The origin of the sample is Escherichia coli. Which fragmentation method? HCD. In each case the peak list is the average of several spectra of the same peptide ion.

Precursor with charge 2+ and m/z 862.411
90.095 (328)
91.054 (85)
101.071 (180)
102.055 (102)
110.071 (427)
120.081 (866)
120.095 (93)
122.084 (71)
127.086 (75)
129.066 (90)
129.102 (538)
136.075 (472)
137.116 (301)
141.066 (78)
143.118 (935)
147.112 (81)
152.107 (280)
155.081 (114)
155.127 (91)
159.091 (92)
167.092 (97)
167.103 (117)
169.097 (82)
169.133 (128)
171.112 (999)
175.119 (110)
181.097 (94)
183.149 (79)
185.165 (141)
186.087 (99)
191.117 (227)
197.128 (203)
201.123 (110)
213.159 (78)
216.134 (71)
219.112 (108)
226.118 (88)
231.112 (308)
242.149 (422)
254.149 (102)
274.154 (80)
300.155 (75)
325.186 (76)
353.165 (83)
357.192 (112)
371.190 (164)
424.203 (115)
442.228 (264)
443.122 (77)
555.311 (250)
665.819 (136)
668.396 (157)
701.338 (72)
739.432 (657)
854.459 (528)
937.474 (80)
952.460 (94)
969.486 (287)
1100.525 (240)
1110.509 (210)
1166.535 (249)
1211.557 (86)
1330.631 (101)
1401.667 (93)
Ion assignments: b2+ +AV (171.112) | b3+ +A (242.149) | y8-H2O++ (442.228) | a2+ (143.118) | internal-DAL (300.155) | internal-LAGE (371.190) | E immonium (102.055) | F immonium (120.081)
Top candidate: AVAFMM[Carbamidomethyl]DDALLAGER[Carbamidomethyl] (45%) / AVAFM[Carbamidomethyl]MDDALLAGER[Carbamidomethyl] (15%)
Positional isomers that this scan does not fully resolve.